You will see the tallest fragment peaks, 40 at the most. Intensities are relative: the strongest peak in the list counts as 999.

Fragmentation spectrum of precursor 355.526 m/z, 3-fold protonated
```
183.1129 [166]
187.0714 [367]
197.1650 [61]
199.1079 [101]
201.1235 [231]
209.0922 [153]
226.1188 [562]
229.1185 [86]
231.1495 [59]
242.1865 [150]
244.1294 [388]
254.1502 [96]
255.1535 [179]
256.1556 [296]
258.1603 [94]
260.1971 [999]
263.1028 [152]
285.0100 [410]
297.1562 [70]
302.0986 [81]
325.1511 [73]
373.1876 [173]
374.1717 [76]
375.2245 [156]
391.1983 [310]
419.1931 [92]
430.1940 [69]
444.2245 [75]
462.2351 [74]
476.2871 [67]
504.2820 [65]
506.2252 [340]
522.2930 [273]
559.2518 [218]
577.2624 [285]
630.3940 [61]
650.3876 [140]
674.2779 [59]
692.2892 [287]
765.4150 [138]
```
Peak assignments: 260.1971 is y2 | 375.2245 is y3 | 522.2930 is y4 | 650.3876 is y5 | 765.4150 is y6 | 229.1185 is b2 | 242.1865 is y2-18 | 504.2820 is y4-18 | 201.1235 is a2 | 302.0986 is internal DAD | 391.1983 is internal DKF | 430.1940 is internal DADK | 462.2351 is internal ADKF | 506.2252 is internal DKFD
Peptide call: IDADKFDIK
ID confidence: 99%
Modified residues: none; Elemental formula: C48H77N11O16; Share of listed intensity explained: 40%; Bonds covered: 6 of 8; Protein: Large ribosomal subunit protein uL23 (rplW, Q8KAH4); Residues: 30-38; Protein's organism: Chlorobaculum tepidum; Residues whose order the peaks leave open: I1-D2, I8-K9

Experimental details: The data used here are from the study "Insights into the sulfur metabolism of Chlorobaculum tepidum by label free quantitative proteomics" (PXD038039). The sample was prepared from Chlorobaculum tepidum TLS. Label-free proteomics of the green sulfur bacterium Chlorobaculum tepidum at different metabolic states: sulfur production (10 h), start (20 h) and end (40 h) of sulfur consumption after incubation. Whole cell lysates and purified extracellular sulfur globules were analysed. Conditions of this sample: material: extracellular sulfur globules; time: 40 hours post incubation. The protease here was trypsin. For these spectra the fragmentation method was HCD.